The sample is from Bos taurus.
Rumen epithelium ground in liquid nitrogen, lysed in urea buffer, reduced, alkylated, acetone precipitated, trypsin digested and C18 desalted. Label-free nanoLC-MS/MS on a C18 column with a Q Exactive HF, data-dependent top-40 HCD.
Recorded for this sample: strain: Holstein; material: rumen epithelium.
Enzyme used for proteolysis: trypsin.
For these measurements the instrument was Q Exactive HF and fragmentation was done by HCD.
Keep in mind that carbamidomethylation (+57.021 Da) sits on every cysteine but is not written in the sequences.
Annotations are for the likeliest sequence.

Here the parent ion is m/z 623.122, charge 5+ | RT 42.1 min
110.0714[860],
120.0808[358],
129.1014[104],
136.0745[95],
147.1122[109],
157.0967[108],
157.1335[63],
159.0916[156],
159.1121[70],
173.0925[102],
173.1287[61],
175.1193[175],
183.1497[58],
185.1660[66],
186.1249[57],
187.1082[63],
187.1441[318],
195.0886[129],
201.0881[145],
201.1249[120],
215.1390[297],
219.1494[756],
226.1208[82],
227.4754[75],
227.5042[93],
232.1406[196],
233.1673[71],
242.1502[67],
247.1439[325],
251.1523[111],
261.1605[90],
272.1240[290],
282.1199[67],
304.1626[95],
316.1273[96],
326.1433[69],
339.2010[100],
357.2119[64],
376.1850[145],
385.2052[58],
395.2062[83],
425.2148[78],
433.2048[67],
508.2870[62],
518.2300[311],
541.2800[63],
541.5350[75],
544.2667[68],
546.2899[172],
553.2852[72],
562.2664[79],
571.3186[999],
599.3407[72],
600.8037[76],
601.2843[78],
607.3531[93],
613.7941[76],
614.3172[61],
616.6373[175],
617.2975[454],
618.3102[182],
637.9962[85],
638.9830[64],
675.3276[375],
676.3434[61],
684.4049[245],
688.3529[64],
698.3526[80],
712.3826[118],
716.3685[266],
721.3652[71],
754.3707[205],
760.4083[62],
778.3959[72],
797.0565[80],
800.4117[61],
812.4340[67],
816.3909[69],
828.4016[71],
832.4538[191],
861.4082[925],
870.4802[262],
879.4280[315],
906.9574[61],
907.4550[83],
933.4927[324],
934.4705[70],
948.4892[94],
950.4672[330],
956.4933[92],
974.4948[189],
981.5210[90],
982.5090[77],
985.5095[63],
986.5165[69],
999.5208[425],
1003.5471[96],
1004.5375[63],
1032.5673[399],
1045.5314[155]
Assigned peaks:
175.1193: y1
232.1406: y2
518.2300: y5
617.2975: y6
716.3685: y7
879.4280: y8
950.4672: y9
544.2667: y10 2+
600.8037: y11 2+
638.9830: y17 3+
187.1082: b2
607.3531: b6
599.3407: b12 2+
956.4933: b18 2+
637.9962: b18 3+
721.3652: b20 3+
698.3526: y7-H2O
861.4082: y8-H2O
226.1208: b3-H2O
159.1121: a2
282.1199: int. SGH
395.2062: int. SGHL
110.0714: imm(H)
120.0808: imm(F)
136.0745: imm(Y)
Suggested sequence: VSGHLLVGHTPVHFTDVDLHAYVVGNDGR
Estimated confidence: 0.90
Modifications: none
Monoisotopic mass: 3110.5686 Da
Share of listed intensity explained: 33%
Backbone bonds with an ion: 12 of 28
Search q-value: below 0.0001
Taxon: Bos taurus
Observed mass: 3110.574 Da